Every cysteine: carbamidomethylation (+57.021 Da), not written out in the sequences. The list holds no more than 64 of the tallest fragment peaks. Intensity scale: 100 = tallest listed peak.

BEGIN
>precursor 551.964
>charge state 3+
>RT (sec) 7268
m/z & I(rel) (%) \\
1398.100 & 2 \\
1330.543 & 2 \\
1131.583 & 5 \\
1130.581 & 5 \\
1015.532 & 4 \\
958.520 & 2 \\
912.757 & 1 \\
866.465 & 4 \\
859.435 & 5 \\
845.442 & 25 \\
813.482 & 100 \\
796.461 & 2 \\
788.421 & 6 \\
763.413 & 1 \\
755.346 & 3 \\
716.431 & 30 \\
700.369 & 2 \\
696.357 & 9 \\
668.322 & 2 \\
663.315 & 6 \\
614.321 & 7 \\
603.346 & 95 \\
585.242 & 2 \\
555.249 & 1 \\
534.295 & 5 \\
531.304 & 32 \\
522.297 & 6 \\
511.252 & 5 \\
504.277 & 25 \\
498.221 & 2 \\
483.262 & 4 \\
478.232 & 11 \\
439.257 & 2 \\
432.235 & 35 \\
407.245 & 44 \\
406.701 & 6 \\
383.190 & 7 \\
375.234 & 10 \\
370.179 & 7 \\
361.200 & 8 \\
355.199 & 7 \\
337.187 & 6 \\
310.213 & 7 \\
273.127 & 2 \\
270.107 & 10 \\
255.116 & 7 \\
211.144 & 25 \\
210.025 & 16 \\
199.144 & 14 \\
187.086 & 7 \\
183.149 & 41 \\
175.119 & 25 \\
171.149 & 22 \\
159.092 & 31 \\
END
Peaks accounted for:
ion	m/z
y3	432.235
y4	531.304
imm W	159.092
y1	175.119
y7	845.442
a2	171.149
b2	199.144
PN[Deamidated]G internal	270.107
b7	696.357
y2	361.200
y11++	614.321
PN[Deamidated]GI internal	383.190
y6	788.421
y12-NH3++	663.315
y10 isotope	1131.583
y10	1130.581
PN[Deamidated]GIGA internal	511.252
b9	866.465
y8	958.520
Proposed sequence: VVLDPN[Deamidated]GIGAWVAWR
Reliability: 0.98
Mods: deamidation on N6
Theoretical neutral mass: 1652.8675 Da

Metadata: Species: Salmo salar. Conditions of this sample: material: blood plasma. Proteins were proteolysed with trypsin. Note that the instrument was Q Exactive.